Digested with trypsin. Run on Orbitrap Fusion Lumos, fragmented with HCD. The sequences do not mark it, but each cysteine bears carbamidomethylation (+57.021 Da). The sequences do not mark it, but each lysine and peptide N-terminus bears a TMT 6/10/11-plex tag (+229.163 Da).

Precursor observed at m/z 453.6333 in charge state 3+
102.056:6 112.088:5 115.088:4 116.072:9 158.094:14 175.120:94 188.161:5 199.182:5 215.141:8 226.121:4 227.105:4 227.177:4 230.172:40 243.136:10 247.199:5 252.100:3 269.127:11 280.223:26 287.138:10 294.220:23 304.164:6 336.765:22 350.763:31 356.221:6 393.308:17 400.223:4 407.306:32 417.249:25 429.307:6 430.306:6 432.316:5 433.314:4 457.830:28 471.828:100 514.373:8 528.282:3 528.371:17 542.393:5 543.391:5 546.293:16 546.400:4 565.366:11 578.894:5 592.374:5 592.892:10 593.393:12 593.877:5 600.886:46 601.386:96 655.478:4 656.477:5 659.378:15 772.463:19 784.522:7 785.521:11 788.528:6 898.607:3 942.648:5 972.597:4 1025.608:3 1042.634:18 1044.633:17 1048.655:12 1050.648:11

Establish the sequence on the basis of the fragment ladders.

With a charge of 3+, the precursor at m/z 453.6333 amounts to 1357.878 Da as a neutral molecule.

The y ladder begins at 19.018 (water plus a proton) and is read from the C-terminus:
y1 175.120: +156.102 = R
y2 304.164: +129.044 = E
y3 417.249: +113.085 = L/I
y4 546.293: +129.044 = E
y5 659.378: +113.085 = L/I
y6 772.463: +113.085 = L/I
MH+ - last y ion: 586.42 = K(+229.16) with the terminal +229.16

The matched peptide reads KLIEIER and has a calculated mass of 1357.870 Da. The ladders do not distinguish L from I.

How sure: firm
Fragment assignments: 102.056 -> Imm-E, 112.088 -> Imm-R-NH3, 158.094 -> y1-NH3, 175.120 -> y1, 199.182 -> LI-CO internal, 215.141 -> IE-CO internal, 227.177 -> LI internal, 230.172 -> intact tag, 243.136 -> IE internal, 287.138 -> y2-NH3, 294.220 -> b1^2, 304.164 -> y2, 350.763 -> b2^2, 356.221 -> LIE internal, 400.223 -> y3-NH3, 407.306 -> b3^2, 417.249 -> y3, 471.828 -> b4^2, 528.282 -> y4-H2O, 528.371 -> b5^2, 546.293 -> y4, 592.892 -> b6^2, 593.393 -> b6^2 isotope, 659.378 -> y5, 772.463 -> y6, 942.648 -> b4